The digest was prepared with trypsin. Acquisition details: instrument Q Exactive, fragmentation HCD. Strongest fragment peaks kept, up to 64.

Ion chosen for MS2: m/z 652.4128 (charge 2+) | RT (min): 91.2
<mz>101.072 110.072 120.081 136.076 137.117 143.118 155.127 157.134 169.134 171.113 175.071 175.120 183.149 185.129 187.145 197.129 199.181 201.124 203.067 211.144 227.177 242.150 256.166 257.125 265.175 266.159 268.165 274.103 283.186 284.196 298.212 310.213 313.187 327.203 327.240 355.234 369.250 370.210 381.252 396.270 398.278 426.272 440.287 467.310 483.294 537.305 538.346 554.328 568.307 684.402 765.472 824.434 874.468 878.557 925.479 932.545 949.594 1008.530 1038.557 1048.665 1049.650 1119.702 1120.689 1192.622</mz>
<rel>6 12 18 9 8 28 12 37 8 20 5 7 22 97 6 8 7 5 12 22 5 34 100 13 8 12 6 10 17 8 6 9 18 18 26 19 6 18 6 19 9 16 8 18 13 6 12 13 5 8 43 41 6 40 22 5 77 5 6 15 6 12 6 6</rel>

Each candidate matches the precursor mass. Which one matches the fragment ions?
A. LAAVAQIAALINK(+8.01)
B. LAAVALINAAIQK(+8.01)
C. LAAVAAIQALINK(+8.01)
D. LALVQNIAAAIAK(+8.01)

Candidate B.

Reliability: 0.99
Assignments: 101.072 = imm Q, 137.117 = y1-H2O, 143.118 = internal AV-CO, 155.127 = y1, 157.134 = a2, 171.113 = internal AV, 185.129 = b2, 199.181 = internal LI-CO, 227.177 = internal LI, 242.150 = internal IQ, 256.166 = b3, 257.125 = internal NAA, 265.175 = y2-H2O, 266.159 = y2-NH3, 283.186 = y2, 284.196 = internal VAL, 298.212 = internal ALI, 313.187 = internal AIQ, 327.240 = a4, 355.234 = b4, 370.210 = internal INAA, 396.270 = y3, 398.278 = a5, 426.272 = b5, 467.310 = y4, 538.346 = y5, 765.472 = y7, 878.557 = y8, 949.594 = y9, 1048.665 = y10, 1119.702 = y11